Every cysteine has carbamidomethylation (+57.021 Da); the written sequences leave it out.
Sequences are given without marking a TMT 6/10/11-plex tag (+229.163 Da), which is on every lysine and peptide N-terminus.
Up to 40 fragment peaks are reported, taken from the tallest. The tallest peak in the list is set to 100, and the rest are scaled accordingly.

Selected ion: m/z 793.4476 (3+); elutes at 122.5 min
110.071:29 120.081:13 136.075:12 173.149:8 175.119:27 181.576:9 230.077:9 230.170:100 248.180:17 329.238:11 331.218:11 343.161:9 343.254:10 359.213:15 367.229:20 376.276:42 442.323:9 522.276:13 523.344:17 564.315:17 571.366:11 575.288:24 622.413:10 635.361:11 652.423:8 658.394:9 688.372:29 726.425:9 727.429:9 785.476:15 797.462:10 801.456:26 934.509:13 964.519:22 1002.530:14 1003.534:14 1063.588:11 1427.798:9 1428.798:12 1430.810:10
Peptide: EALQNIYDQ(deam)SDRLLIK - 30%; or EALQN(deam)IYDQSDRLLIK - 10%; or EALQ(deam)NIYDQSDRLLIK - 5%
Marked peaks under the best match: 136.075 is imm. Y, 230.170 is intact tag, 331.218 is a(1), 359.213 is b(1), 376.276 is y(1), 797.462 is y(11)(2+)

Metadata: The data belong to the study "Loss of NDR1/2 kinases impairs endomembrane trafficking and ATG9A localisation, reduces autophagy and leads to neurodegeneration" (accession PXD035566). Source species: Mus musculus. Sample details: strain: C57BL/6J background; material: hippocampus; time: postnatal day 20; extract: total proteome (phospho-enrichment flow-through), high-pH reversed-phase fraction; tmt mix: 5 control and 5 Ndr1/2 double knockout hippocampi; fraction: high-pH fraction 4. Digestion of the proteins employed trypsin. MS instrument: Orbitrap Eclipse | fragmentation: HCD.